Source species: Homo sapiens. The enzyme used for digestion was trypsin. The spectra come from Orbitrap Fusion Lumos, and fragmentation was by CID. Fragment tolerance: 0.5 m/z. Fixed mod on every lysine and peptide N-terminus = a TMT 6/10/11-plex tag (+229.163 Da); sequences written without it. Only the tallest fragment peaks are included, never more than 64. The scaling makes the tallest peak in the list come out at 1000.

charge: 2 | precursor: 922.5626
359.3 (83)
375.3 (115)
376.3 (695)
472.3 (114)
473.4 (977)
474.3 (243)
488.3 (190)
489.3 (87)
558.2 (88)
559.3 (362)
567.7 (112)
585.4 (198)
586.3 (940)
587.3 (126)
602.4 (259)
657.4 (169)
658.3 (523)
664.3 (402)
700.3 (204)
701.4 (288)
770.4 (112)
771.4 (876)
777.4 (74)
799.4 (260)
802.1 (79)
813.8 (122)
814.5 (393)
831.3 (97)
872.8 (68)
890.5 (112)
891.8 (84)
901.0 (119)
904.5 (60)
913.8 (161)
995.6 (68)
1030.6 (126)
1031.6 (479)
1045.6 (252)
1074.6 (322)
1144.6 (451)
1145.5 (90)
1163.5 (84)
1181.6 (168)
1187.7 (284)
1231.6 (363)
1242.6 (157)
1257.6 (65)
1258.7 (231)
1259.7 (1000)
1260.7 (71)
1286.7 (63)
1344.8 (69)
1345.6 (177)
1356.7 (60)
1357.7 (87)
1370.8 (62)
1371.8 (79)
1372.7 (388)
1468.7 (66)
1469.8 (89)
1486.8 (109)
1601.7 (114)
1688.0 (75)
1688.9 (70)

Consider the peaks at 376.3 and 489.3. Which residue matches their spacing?
Here the gap is 113.0, a match for leucine or isoleucine (L/I) with its residue mass of 113.1.

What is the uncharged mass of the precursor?
Taking the proton mass 1.00728 off the m/z and then multiplying by 2 gives 1843.111 Da.

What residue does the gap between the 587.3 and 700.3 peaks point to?
The residue mass of leucine or isoleucine (L/I) is 113.1, which matches the gap of 113.0.

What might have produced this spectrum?
* EDILVTLNDLIK, very strong

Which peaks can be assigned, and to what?
a(5) 771.4, y(1) 376.3, y(8) 1144.6, y(5)-NH3 814.5, a(3) 559.3, b(5) 799.4, y(3) 602.4, y(7) 1045.6, b(4) 700.3, y(3)-NH3 585.4, p-H2O^2+ 913.8, b(9) 1242.6, b(3) 587.3, y(8) 13C 1145.5, y(2) 489.3, b(1) 359.3, b(7)-H2O 995.6, b(11) 1468.7, y(9) 1257.6, y(10) 1370.8

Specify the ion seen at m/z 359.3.
mz=359.3; ion=b(1); description=the first residue (E), charge 1+

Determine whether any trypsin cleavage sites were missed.
Count: 0.

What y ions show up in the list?
y1, y2, y3, y7, y8, y9 and y10.

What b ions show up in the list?
b1, b3, b4, b5, b9 and b11.